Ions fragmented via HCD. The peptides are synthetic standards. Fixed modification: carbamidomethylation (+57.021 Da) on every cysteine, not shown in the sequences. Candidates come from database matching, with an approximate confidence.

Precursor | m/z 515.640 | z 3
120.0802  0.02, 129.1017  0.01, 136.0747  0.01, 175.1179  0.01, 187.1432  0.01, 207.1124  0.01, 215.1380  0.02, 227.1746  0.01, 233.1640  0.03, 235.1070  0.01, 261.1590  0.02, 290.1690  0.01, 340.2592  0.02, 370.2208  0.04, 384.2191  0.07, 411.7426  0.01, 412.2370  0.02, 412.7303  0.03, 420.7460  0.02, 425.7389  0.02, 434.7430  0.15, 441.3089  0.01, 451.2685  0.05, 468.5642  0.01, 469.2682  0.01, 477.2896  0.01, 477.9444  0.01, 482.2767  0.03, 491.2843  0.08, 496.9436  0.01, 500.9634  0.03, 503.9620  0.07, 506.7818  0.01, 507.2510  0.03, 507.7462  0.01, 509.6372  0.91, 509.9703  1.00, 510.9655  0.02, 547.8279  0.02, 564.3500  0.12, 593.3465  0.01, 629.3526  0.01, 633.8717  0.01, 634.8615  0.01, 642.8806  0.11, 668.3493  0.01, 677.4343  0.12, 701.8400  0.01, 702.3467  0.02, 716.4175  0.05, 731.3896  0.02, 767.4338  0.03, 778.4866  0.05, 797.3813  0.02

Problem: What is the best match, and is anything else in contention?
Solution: LFVRNHTLLYIR (0.99)

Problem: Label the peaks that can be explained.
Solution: F immonium 120.0802, Y immonium 136.0747, y1 175.1179, int TL-CO 187.1432, int TL 215.1380, int LL 227.1746, a2 233.1640, b2 261.1590, int VRN 370.2208, b6++ 384.2191, b7-H2O++ 425.7389, b7++ 434.7430, y3 451.2685, y11+++ 477.9444, b8-H2O++ 482.2767, b8++ 491.2843, y8-NH3++ 506.7818, precursor-H2O+++ 509.6372, precursor-NH3+++ 509.9703, b9++ 547.8279, y4 564.3500, y9++ 593.3465, b10++ 629.3526, y10-H2O++ 633.8717, y10++ 642.8806, y5 677.4343, y11++ 716.4175, b6 767.4338, y6 778.4866